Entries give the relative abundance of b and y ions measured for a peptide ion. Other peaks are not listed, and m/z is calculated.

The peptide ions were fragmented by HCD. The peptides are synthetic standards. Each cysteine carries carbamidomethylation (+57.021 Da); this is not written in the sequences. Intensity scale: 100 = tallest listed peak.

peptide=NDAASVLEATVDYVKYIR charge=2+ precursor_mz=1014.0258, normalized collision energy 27
175.119   18 y1
230.077   19 b2
301.114   31 b3
372.151   31 b4
451.266   19 y3
459.183   19 b5
558.252   18 b6
579.361   17 y4
671.336   14 b7
678.430   10 y5
784.938   11 y13^2
828.454   17 y14^2
841.493   23 y6
863.972   21 y15^2
899.491   22 y16^2
956.520   32 y7
957.004   10 y17^2
1055.588   32 y8
1156.636   48 y9
1227.673   67 y10
1356.716   63 y11
1469.800   100 y12
1568.868   20 y13
1655.900   23 y14
1726.937   12 y15

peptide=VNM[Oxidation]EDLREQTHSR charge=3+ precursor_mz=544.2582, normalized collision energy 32
175.119   11 y1
214.119   17 b2
262.151   6 y2
361.154   4 b3
399.210   5 y3
457.234   8 y7^2
513.776   100 y8^2
571.289   33 y9^2
628.316   5 y5
635.810   63 y10^2
709.328   82 y11^2
757.359   10 y6
766.350   89 y12^2

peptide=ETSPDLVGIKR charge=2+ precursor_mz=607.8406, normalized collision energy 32
175.119   20 y1
231.098   9 b2
286.698   1 y5^2
303.214   11 y2
318.130   2 b3
343.240   8 y6^2
400.753   6 y7^2
416.298   5 y3
449.279   100 y8^2
473.319   80 y4
492.795   46 y9^2
543.319   6 y10^2
572.388   55 y5
643.293   1 b6
685.472   46 y6
742.362   1 b7
800.499   35 y7
897.552   99 y8
984.584   38 y9
1085.631   2 y10

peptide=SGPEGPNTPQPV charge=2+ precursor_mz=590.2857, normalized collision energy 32
118.086   2 y1
215.139   100 y2
242.114   2 b3
371.156   4 b4
428.178   2 b5
440.250   4 y4
639.273   3 b7
740.321   11 b8
752.394   2 y7
809.415   2 y8
837.374   2 b9
965.432   10 b10

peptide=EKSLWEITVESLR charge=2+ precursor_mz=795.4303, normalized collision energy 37
175.119   55 y1
258.145   25 b2
288.203   4 y2
345.177   29 b3
375.235   27 y3
387.195   6 b6^2
458.261   7 b4
494.261   2 b8^2
504.278   12 y4
603.346   15 y5
644.340   2 b5
704.394   50 y6
730.909   2 y12^2
817.478   70 y7
946.520   97 y8
1132.600   100 y9
1245.684   27 y10
1332.716   53 y11
1415.742   4 b12

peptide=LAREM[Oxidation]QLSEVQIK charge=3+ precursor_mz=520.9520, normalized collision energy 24
147.113   3 y1
185.128   3 b2
260.197   3 y2
309.157   4 b5^2
341.230   2 b3
352.203   5 y6^2
373.187   37 b6^2
388.255   3 y3
408.745   3 y7^2
429.729   19 b7^2
470.272   1 b4
473.245   7 b8^2
487.324   12 y4
537.766   3 b9^2
616.366   18 y5
617.308   7 b5
651.330   1 b11^2
688.864   12 y11^2
703.398   100 y6
724.382   19 y12^2
745.366   33 b6
816.483   14 y7
858.450   5 b7
944.541   2 y8

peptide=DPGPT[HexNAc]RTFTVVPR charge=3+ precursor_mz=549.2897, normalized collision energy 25
175.119   3 y1
213.087   18 b2
270.108   10 b3
272.172   3 y2
371.240   4 y3
470.309   4 y4
571.356   11 y5
688.880   49 y10^2
717.391   100 y11^2

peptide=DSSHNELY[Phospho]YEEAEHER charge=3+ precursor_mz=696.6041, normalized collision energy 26
175.119   32 y1
203.066   5 b2
221.114   11 y3^2
285.635   6 y4^2
304.162   26 y2
321.154   39 y5^2
385.675   45 y6^2
427.157   19 b4
441.220   48 y3
450.196   21 y7^2
513.682   55 b8^2
531.728   37 y8^2
570.263   52 y4
595.214   8 b9^2
641.300   95 y5
653.243   42 y9^2
659.735   32 b10^2
670.243   35 b6
709.785   19 y10^2
724.256   17 b11^2
770.343   100 y6
774.306   11 y11^2
783.327   64 b7
831.328   61 y12^2
892.825   8 b14^2
899.385   44 y7
899.857   26 y13^2
943.373   18 y14^2
957.347   23 b15^2
1026.356   97 b8
1062.449   36 y8
1189.420   34 b9
1305.478   8 y9
1318.462   21 b10
1447.505   8 b11

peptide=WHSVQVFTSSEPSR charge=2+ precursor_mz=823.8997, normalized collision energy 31
175.119   6 y1
324.146   100 b2
359.204   20 y3
411.178   21 b3
488.246   2 y4
510.246   5 b4
575.278   4 y5
638.305   9 b5
662.310   8 y6
730.860   30 y13^2
737.373   8 b6
763.358   15 y7
884.441   3 b7
910.427   38 y8
1009.495   25 y9
1137.553   37 y10
1236.622   26 y11
1323.654   82 y12

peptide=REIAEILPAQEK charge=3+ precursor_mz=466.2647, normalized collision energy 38
147.113   3 y1
276.155   5 y2
286.151   2 b2
286.656   12 y5^2
399.235   4 b3
404.214   5 y3
470.272   11 b4
475.251   14 y4
572.304   53 y5
599.315   100 b5
685.388   9 y6
712.399   31 b6
798.472   2 y7
825.483   2 b7

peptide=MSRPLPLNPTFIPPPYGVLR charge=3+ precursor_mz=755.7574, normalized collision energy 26
352.708   3 y6^2
401.235   10 y7^2
449.761   47 y8^2
455.252   5 b8^2
503.779   3 b9^2
554.303   7 b10^2
585.318   4 b5
627.837   15 b11^2
684.379   10 b12^2
704.409   5 y6
795.455   6 b7
801.462   9 y7
898.515   100 y8
909.497   20 b8
1011.599   10 y9
1107.598   4 b10
1158.667   6 y10
1254.666   10 b11
1367.750   17 b12